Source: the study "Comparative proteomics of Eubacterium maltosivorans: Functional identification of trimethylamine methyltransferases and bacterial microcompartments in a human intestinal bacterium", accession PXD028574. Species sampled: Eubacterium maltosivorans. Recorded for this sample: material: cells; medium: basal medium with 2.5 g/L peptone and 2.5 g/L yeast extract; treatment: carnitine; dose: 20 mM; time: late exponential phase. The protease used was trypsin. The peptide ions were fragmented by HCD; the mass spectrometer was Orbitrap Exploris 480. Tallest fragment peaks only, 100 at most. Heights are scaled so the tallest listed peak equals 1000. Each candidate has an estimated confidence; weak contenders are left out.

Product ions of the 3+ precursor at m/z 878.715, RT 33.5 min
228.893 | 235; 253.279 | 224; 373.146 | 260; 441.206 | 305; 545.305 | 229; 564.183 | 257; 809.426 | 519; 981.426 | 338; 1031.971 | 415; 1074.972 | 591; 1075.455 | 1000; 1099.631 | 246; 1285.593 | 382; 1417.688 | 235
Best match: GNSNISTGGDSIDMTDEMPDFFKR
Confidence in the match: weak, 60%
Could also be: something else, weak, 40%
Measured neutral mass: 2633.123 Da
Fragment matches: 373.146 b4 | 809.426 y6 | 1074.972 y19 2+ | 1285.593 y10